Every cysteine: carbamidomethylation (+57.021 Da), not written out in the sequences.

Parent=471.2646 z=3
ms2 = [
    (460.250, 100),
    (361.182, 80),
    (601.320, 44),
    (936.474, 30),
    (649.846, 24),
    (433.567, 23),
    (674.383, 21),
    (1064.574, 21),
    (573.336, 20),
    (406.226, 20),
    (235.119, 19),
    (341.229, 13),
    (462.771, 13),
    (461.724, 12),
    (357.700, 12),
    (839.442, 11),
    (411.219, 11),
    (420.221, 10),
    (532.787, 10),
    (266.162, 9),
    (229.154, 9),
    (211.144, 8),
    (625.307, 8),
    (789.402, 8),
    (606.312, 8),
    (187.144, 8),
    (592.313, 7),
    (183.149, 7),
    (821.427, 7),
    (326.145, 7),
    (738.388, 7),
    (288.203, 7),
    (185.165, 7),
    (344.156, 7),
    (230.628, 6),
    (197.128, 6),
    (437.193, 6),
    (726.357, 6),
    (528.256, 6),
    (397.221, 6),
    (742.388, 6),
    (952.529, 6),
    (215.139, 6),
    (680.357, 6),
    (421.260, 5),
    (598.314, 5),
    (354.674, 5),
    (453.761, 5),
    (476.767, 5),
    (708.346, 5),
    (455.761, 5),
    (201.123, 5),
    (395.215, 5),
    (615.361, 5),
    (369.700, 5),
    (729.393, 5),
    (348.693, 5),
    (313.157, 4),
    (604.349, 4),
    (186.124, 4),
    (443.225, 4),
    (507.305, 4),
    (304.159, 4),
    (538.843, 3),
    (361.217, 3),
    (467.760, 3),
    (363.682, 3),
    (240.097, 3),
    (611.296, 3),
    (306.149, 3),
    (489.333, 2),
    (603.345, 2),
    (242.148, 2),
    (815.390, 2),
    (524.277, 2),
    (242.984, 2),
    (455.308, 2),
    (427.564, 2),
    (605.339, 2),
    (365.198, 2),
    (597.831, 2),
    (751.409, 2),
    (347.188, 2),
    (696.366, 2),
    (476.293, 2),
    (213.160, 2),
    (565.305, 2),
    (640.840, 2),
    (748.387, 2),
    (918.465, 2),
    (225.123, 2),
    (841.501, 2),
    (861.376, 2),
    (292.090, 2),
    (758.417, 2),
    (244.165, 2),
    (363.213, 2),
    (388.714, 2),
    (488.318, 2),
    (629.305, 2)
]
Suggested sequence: LPHKFDTLVGER, 99%
Chemical formula: C64H102N18O18 | Calculated monoisotopic mass: 1410.7619 Da | Share of listed intensity explained: 69% | Bond coverage: 10 of 11 | Residues whose order the peaks leave open: E11-R12
Matched peaks:
m/z 183.149: a(2)
m/z 185.165: int LV-CO
m/z 187.144: int TL-CO
m/z 197.128: int TL-H2O
m/z 211.144: b(2)
m/z 213.160: int LV
m/z 215.139: int TL
m/z 230.628: y(4)(2+)
m/z 235.119: int PH
m/z 266.162: int HK
m/z 304.159: y(2)
m/z 344.156: y(3)-NH3
m/z 361.182: y(3)
m/z 363.213: int PHK
m/z 369.700: b(6)(2+)
m/z 395.215: y(7)(2+)
m/z 411.219: b(7)-H2O(2+)
m/z 420.221: b(7)(2+)
m/z 433.567: y(11)(3+)
m/z 443.225: y(4)-NH3
m/z 460.250: y(4)
m/z 467.760: b(8)-H2O(2+)
m/z 476.293: b(4)
m/z 476.767: b(8)(2+)
m/z 524.277: y(9)-NH3(2+)
m/z 528.256: int HKFD
m/z 532.787: y(9)(2+)
m/z 573.336: y(5)
m/z 592.313: y(10)-H2O(2+)
m/z 601.320: y(10)(2+)
m/z 625.307: int PHKFD
m/z 640.840: y(11)-H2O(2+)
m/z 649.846: y(11)(2+)
m/z 674.383: y(6)
m/z 726.357: int PHKFDT
m/z 738.388: b(6)
m/z 789.402: y(7)
m/z 821.427: b(7)-H2O
m/z 839.442: b(7)
m/z 918.465: y(8)-H2O
m/z 936.474: y(8)
m/z 952.529: b(8)
m/z 1064.574: y(9)

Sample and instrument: This sample is of Homo sapiens origin. Recorded for this sample: material: exosomes (extracellular vesicles) from AML blasts; clinical group: acute myeloid leukemia; method: LC-MS/MS, Q Exactive. Peptides were produced with trypsin as the protease. Note that fragmentation was by HCD.